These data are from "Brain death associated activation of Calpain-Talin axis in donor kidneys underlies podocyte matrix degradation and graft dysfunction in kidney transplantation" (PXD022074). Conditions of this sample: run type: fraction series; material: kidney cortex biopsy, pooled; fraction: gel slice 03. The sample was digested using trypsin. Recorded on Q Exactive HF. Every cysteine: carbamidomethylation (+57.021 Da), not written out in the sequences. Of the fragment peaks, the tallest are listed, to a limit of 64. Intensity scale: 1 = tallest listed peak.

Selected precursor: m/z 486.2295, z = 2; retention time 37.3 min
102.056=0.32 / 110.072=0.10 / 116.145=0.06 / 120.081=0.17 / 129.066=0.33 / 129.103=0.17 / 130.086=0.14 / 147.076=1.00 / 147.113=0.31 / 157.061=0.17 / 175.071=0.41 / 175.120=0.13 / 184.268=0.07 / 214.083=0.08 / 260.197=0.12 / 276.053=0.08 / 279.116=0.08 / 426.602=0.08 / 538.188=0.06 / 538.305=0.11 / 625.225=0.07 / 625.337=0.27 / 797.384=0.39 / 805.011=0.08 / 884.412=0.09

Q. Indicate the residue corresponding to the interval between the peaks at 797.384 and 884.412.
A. The observed gap, 87.028, agrees with the residue mass of serine (S), 87.032.

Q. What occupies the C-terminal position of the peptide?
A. It is lysine (K).

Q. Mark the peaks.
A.
  120.081 immonium F
  129.103 y(1)-H2O
  130.086 y(1)-NH3
  147.076 a(2)
  147.113 y(1)
  157.061 b(2)-H2O
  175.071 b(2)
  214.083 b(3)-H2O
  260.197 y(2)
  279.116 internal MF
  538.305 y(4)
  625.337 y(5)
  797.384 y(7)
  884.412 y(8)

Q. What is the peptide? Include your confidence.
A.
- SSGDSMFIK 99%

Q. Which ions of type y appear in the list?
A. y1, y2, y4, y5, y7 and y8.

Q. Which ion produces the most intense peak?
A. The m/z 147.076 peak is a(2), meaning the first 2 residues (SS), charge 1+, minus CO.

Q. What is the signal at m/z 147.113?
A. Ion y(1) is the peak at m/z 147.113: the last residue (K), charge 1+.